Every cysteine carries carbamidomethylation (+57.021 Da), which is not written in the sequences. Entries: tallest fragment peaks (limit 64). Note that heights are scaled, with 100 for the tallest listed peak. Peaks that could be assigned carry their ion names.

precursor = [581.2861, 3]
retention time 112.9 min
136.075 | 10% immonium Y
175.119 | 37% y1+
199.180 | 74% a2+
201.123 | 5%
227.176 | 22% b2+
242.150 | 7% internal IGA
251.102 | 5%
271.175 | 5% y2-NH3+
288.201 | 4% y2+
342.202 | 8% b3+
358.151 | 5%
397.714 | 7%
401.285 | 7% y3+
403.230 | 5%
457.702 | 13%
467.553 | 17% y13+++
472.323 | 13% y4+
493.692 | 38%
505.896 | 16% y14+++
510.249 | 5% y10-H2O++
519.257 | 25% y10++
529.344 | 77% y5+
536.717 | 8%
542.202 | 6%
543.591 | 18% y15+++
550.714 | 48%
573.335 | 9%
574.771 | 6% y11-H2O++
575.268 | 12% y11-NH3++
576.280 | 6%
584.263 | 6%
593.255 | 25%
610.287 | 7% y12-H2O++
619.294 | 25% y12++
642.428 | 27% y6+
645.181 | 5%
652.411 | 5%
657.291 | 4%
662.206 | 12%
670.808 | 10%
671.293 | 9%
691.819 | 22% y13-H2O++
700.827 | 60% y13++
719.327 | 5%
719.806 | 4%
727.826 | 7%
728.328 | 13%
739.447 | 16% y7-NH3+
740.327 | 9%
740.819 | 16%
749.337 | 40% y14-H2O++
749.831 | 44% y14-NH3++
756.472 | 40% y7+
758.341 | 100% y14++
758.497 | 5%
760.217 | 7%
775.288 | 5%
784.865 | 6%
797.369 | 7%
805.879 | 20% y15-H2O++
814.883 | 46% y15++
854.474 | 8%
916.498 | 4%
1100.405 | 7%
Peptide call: LLDYAEAGDNIGALLR with a calcium ion in place of two protons (+37.947 Da) (unlocalised), 90%
Protein's organism: Bacillus atrophaeus | Precursor neutral mass: 1740.836 Da

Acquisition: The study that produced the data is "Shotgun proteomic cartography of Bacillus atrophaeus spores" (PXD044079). The sample was prepared from Bacillus atrophaeus ATCC 9372. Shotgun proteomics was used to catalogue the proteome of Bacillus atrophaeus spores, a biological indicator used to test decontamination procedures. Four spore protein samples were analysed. Recorded for this sample: strain: ATCC 9372; material: spores; extract: SDS-PAGE single band, trypsin digest. Peptides were generated by digestion with trypsin. The spectra were recorded on Q Exactive HF.